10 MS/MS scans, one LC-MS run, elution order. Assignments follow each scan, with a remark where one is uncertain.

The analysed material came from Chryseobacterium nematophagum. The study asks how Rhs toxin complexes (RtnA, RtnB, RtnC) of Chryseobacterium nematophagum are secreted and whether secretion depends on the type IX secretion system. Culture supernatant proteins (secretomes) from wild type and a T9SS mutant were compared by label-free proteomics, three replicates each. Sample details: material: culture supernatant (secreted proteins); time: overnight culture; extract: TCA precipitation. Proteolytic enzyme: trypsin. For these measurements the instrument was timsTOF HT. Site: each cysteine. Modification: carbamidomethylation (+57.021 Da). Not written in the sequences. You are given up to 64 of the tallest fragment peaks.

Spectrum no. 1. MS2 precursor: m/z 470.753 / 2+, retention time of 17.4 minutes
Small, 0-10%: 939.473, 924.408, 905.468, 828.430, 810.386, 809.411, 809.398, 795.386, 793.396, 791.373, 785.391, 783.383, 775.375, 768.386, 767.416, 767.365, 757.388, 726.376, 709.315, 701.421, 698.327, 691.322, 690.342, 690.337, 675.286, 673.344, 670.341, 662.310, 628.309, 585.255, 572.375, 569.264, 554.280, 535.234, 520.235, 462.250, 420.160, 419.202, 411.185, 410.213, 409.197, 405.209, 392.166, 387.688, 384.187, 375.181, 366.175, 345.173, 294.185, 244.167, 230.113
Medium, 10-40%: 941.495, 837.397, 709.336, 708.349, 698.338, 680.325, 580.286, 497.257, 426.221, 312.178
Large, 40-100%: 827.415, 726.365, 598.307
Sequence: LTQTANHR
Reliability: very strong
Protein match: Elongation factor G (fusA, A0A3M7LG00); Organism: Chryseobacterium nematophagum; Precursor neutral mass: 939.491 Da
What each peak is: {"TQ internal": 230.11, "y2": 312.18, "b7-17(2+)": 375.18, "y7-18(2+)": 405.21, "y3-17": 409.20, "y3": 426.22, "y4": 497.26, "y5": 598.31, "y6-18": 708.35, "y6-17": 709.34, "y6": 726.37, "y7-18": 809.40, "y7-17": 810.39, "y7": 827.42}

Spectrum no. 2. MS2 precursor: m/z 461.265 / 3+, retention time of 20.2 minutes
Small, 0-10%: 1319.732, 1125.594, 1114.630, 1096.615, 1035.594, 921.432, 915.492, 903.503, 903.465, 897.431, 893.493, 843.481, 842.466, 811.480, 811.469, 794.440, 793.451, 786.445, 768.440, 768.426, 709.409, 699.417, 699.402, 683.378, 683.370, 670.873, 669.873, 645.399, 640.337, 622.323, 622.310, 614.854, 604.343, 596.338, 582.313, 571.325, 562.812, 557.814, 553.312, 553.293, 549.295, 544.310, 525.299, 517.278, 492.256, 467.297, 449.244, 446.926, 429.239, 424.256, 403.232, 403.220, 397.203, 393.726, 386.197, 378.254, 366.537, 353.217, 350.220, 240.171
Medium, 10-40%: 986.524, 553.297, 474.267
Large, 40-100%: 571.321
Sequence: AT[Dehydrated]IKAESKPALDR
Reliability: strong
Precursor neutral mass: 1380.773 Da
What each peak is: {"a3": 240.17, "b4-18": 378.25, "y3-17": 386.20, "y7(2+)": 393.73, "y3": 403.23, "y8-18(2+)": 449.24, "b5": 467.30, "y4": 474.27, "y10-17(2+)": 549.30, "y5-18": 553.31, "y10(2+)": 557.81, "y5": 571.32, "b6": 596.34, "b12(2+)": 604.34, "b7": 683.37, "y6": 699.42, "y7-18": 768.44, "y7": 786.45, "b8-18": 793.45, "b8-17": 794.44, "b8": 811.47, "y8": 915.49, "y9": 986.52, "y10-18": 1096.62, "y10": 1114.63}

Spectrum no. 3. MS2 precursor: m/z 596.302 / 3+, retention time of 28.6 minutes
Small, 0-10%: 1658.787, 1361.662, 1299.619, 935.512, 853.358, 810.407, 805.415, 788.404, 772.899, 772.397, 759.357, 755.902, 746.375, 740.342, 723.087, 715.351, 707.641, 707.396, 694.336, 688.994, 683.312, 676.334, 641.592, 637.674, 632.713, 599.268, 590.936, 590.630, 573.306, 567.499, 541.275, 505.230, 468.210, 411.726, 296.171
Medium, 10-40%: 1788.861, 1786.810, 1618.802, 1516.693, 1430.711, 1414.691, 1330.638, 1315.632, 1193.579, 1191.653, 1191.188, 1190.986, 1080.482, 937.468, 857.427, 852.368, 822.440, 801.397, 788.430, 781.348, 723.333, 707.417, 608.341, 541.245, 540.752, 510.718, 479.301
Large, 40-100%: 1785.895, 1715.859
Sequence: APEKED[Dehydrated]AEIDVEGFKK
Reliability: very weak
Also possible: APEKE[Dehydrated]DAEIDVEGFKK, very weak; APE[Dehydrated]KEDAEIDVEGFKK, very weak; APEKEDAE[Dehydrated]IDVEGFKK, very weak
Precursor neutral mass: 1785.884 Da
What each peak is for the leading candidate: {"y7(2+)": 411.73, "y4": 479.30, "b10(2+)": 540.75, "precursor-17(3+)": 590.63, "y5": 608.34, "b13(2+)": 683.31, "y6": 707.42, "b7": 723.33, "y14-17(2+)": 801.40, "y7-17": 805.42, "y7": 822.44, "b8": 852.37, "y8": 935.51, "b10": 1080.48, "y12": 1361.66, "y14": 1618.80, "y15": 1715.86}

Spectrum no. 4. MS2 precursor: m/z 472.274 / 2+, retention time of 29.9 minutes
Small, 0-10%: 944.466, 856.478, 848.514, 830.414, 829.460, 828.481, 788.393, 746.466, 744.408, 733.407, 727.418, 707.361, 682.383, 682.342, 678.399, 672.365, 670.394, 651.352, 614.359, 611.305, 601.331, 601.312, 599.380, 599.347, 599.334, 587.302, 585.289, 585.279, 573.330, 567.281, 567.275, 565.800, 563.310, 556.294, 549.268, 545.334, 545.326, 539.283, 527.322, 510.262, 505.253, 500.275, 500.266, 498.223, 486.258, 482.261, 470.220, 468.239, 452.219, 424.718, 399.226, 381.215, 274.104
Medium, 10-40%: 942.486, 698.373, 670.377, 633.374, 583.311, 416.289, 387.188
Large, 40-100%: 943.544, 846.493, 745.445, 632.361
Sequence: PTISEGIVK
Reliability: very strong
Protein match: Uncharacterized protein (D1632_04400, A0A3M7LFU8); Organism: Chryseobacterium nematophagum; Precursor neutral mass: 942.533 Da
What each peak is: {"SEG internal": 274.10, "b4-18": 381.22, "ISEG internal": 387.19, "b4": 399.23, "y4": 416.29, "b5-18": 510.26, "y5-18": 527.32, "y5": 545.33, "b6-18": 567.28, "b6": 585.29, "y6-18": 614.36, "y6": 632.36, "a7": 670.38, "b7": 698.37, "y7": 745.45, "y8-18": 828.48, "y8-17": 829.46, "y8": 846.49, "precursor": 943.54}

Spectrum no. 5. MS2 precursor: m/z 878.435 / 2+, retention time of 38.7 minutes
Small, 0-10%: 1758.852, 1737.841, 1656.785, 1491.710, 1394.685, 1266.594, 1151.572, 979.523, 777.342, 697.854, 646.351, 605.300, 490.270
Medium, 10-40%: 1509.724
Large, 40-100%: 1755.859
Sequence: unidentified
Precursor neutral mass: 1754.855 Da

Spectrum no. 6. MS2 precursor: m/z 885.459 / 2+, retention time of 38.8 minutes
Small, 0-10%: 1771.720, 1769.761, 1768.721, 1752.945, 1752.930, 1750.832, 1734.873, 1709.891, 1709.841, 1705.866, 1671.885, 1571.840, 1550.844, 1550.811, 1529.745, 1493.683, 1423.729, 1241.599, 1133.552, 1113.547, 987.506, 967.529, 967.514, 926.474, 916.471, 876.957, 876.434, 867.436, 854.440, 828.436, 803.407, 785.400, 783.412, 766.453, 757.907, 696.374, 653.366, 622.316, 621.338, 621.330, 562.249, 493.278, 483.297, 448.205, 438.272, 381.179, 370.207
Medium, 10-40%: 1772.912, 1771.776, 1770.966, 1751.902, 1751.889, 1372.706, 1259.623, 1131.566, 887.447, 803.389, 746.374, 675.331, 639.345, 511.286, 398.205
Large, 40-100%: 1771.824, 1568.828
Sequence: NSPVIQGSALGALNGDEK
Reliability: very strong
Protein match: Elongation factor Tu (tuf, A0A3M7TJ53); Organism: Chryseobacterium nematophagum; Precursor neutral mass: 1768.903 Da
What each peak is: {"a4": 370.21, "b4-17": 381.18, "b4": 398.21, "PVIQ internal": 438.27, "y4": 448.21, "b5-18": 493.28, "b5": 511.29, "y5": 562.25, "b6-18": 621.34, "b6-17": 622.32, "b6": 639.35, "y6": 675.33, "b7": 696.37, "y7": 746.37, "b8": 783.41, "y8": 803.39, "y17(2+)": 828.44, "b9": 854.44, "precursor-18(2+)": 876.43, "precursor-17(2+)": 876.96, "y9": 916.47, "b10": 967.51, "y10": 987.51, "y12-18": 1113.55, "y12": 1131.57, "y13-18": 1241.60, "y13": 1259.62, "y14": 1372.71, "y16-18": 1550.81, "y16": 1568.83}

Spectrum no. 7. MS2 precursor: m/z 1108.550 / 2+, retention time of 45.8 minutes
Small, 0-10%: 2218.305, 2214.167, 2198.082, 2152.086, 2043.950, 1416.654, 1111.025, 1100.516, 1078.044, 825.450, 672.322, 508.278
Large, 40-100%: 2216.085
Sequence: ATEEQLKTVM[Oxidation]EN[Deamidated]FVAFVDK
Reliability: weak
Precursor neutral mass: 2215.085 Da
What each peak is: {"y4": 508.28, "b6": 672.32, "y7": 825.45, "y12": 1416.65, "precursor": 2216.09}

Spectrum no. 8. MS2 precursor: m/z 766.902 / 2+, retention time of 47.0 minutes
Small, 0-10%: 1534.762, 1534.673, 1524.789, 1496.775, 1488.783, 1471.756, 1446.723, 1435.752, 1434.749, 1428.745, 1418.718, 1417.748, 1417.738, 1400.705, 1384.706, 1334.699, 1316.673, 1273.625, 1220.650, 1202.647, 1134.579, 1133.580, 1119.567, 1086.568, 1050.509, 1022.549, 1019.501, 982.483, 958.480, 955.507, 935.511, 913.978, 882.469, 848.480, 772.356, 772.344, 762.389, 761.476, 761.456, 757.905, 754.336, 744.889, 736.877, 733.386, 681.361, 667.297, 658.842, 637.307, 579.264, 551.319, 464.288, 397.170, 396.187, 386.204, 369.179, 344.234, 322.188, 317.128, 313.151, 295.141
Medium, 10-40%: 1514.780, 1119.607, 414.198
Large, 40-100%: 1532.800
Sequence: PTNTPSSSPISFGIK
Reliability: very strong
Precursor neutral mass: 1531.789 Da
What each peak is: {"b3-18": 295.14, "b3": 313.15, "a4": 386.20, "b4-18": 396.19, "b4-17": 397.17, "b4": 414.20, "y4": 464.29, "y5": 551.32, "y13-18(2+)": 658.84, "b7-18": 667.30, "b8-18": 754.34, "precursor-18(2+)": 757.91, "y7": 761.46, "b8": 772.34, "y8": 848.48, "y9": 935.51, "b10": 982.48, "y10": 1022.55, "y11": 1119.61, "y12-18": 1202.65, "y12": 1220.65, "b13": 1273.63, "y13-18": 1316.67, "y13": 1334.70, "y14-18": 1417.74, "y14-17": 1418.72, "y14": 1435.75, "precursor": 1532.80}

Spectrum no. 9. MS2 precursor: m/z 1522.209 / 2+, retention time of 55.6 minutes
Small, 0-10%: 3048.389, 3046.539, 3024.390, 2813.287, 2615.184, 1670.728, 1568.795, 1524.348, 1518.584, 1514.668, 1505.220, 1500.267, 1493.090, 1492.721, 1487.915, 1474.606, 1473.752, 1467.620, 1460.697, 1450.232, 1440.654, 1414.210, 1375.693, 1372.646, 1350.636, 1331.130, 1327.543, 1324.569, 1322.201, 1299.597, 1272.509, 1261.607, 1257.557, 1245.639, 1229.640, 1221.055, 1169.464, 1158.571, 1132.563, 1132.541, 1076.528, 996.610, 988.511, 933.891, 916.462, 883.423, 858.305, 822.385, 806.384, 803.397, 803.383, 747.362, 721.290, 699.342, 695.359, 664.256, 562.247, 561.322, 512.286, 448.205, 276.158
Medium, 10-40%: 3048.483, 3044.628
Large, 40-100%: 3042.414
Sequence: DLLSTYEYDGDNSPVIQ[Deamidated]GSALGALN[Deamidated]GDEK
Reliability: moderate
Also possible: DLLSTYEYDGDN[Deamidated]SPVIQGSALGALN[Deamidated]GDEK, very weak
Protein match: Elongation factor Tu (tuf, A0A3M7TJ53); Organism: Chryseobacterium nematophagum; Precursor neutral mass: 3042.403 Da
What each peak is for the leading candidate: {"y2": 276.16, "y4": 448.21, "y7": 747.36, "b7": 822.39, "y10": 988.51, "y12": 1132.54, "y24(2+)": 1257.56, "y13": 1261.61, "b11": 1272.51, "y25-17(2+)": 1299.60, "y15": 1473.75, "y25": 2615.18}

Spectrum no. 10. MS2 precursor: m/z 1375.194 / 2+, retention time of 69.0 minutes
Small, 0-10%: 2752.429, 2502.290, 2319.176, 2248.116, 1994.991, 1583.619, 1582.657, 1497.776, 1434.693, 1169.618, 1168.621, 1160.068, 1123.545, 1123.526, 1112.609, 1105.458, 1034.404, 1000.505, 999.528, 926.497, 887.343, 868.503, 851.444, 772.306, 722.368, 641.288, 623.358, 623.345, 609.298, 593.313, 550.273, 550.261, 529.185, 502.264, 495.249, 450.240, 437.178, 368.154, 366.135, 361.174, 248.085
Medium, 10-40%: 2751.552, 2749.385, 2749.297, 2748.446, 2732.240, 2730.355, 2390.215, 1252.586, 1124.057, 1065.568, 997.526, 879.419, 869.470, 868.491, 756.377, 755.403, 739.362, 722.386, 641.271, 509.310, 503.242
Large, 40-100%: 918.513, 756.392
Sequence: VSYVSTGGGAMLESLEGLELPGVAAIN[Deamidated]N
Reliability: moderate
Also possible: VSYVSTGGGAMLESLEGLELPGVAAINN[Deamidated], very weak
Protein match: Phosphoglycerate kinase (pgk, A0A3M7LE31); Organism: Chryseobacterium nematophagum; Precursor neutral mass: 2748.373 Da
What each peak is for the leading candidate: {"y2": 248.09, "y3": 361.17, "y5": 503.24, "PGVAAI internal": 509.31, "y8-17": 739.36, "y8": 756.39, "y9": 869.47, "b10": 879.42, "b12": 1123.55, "y12": 1168.62, "y12 isotope": 1169.62, "b13": 1252.59, "b15-18": 1434.69, "y15": 1497.78, "b26": 2502.29}